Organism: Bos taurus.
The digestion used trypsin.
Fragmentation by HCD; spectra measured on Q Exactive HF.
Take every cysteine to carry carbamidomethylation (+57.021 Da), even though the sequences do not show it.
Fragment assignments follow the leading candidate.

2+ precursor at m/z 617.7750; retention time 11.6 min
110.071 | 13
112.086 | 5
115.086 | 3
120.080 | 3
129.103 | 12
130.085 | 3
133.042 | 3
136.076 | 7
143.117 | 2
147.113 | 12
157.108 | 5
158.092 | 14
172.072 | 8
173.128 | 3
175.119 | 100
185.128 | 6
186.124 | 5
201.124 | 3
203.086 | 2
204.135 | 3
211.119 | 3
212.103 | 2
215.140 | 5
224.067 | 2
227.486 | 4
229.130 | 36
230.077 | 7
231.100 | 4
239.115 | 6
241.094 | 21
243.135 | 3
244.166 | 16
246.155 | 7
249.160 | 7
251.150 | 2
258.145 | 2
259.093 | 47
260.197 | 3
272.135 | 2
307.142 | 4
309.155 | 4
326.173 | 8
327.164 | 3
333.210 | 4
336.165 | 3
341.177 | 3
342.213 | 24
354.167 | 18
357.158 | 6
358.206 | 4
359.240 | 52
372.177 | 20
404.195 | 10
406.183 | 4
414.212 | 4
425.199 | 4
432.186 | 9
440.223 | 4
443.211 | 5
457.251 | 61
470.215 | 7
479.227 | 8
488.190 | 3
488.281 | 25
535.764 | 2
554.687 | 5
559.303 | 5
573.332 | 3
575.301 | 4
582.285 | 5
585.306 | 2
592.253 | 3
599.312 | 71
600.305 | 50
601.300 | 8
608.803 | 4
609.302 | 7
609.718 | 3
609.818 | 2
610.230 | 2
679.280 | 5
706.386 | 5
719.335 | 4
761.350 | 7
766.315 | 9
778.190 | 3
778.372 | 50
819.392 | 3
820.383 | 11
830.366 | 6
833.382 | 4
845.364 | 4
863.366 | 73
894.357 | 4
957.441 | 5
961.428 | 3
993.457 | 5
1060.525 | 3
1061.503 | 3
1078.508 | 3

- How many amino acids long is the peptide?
  A total of 12 residues.

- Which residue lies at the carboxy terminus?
  Arginine, R.

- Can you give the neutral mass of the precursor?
  Mass (neutral) 1233.535 Da, computed as (m/z − 1.00728) × 2.

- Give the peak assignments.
  y1 (175.119); y8 (863.366); b3-H2O (241.094); y1-NH3 (158.092); y8 2+ (432.186); y7 (766.315); b2 (172.072); y1-H2O (157.108); imm. R-NH3 (112.086); y6 (679.280); y3 (406.183); y8-H2O (845.364); y5 (592.253); imm. C(cam) (133.042)

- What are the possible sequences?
  GNSLPSSGEACR [0.98]